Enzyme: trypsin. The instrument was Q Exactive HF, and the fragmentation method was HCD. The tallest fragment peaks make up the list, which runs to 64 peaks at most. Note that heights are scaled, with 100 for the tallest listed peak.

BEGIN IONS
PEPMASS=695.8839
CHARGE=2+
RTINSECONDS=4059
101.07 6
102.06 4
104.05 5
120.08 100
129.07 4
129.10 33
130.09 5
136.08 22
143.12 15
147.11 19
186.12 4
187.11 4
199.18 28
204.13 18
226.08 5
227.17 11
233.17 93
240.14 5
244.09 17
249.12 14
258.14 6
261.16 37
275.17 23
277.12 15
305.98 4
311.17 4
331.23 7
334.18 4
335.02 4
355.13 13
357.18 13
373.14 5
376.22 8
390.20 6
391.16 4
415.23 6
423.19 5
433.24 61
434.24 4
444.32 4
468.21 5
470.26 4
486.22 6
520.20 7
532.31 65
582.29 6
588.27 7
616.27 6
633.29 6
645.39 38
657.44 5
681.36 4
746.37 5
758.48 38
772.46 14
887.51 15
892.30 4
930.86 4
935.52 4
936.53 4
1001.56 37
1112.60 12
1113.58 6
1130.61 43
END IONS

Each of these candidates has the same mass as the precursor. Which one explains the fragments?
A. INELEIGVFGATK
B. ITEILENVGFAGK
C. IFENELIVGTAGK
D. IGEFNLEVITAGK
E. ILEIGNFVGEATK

Choose C, IFENELIVGTAGK.

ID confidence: 99%
Assigned peaks: y(1) 147.11, y(2) 204.13, y(3) 275.17, y(4) 376.22, y(5) 433.24, y(6) 532.31, y(7) 645.39, y(8) 758.48, y(9) 887.51, y(10) 1001.56, y(11) 1130.61, b(2) 261.16, b(3) 390.20, b(5) 633.29, b(6) 746.37, y(1)-H2O 129.10, y(1)-NH3 130.09, y(2)-H2O 186.12, y(2)-NH3 187.11, y(3)-NH3 258.14, y(5)-H2O 415.23, y(11)-H2O 1112.60, y(11)-NH3 1113.58, a(2) 233.17, int. AG-CO 101.07, int. AG 129.07, int. LI-CO 199.18, int. EN-H2O 226.08, int. LI 227.17, int. EN 244.09, int. FE-CO 249.12, int. FE 277.12, int. ENE-H2O 355.13, int. NEL 357.18, int. ENE 373.14, int. FEN 391.16, int. NELI 470.26, int. ENEL 486.22, int. FENE 520.20, immonium E 102.06, immonium F 120.08